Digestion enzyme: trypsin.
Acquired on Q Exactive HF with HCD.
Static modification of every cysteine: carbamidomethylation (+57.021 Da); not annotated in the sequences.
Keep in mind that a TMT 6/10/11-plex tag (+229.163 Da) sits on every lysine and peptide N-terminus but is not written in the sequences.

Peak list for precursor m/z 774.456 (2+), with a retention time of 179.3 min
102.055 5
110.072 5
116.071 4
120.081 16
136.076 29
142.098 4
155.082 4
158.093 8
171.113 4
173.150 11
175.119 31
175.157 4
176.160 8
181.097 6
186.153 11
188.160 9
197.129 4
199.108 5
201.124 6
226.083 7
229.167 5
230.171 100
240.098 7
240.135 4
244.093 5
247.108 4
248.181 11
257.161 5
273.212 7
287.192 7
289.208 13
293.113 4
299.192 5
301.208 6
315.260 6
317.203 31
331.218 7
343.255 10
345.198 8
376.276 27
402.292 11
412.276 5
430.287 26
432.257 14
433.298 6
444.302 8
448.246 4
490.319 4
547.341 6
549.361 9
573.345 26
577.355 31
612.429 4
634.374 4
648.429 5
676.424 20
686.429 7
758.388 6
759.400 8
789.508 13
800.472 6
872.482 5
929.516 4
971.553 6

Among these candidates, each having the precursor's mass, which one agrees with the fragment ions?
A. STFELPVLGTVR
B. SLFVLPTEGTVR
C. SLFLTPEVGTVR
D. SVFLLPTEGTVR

Result: B, SLFVLPTEGTVR. Tally of matched b and y ions: 3 for A, 10 for B, 6 for C and 7 for D.

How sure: firm, 99%
Peak assignments:
102.055,Imm-E
120.081,Imm-F
158.093,y1-NH3
175.119,y1
230.171,tag ion
257.161,y2-NH3
289.208,a1
317.203,b1
402.292,a2
412.276,b2-H2O
430.287,b2
432.257,y4
549.361,a3
577.355,b3
648.429,a4
676.424,b4
759.400,y7
789.508,b5
872.482,y8
971.553,y9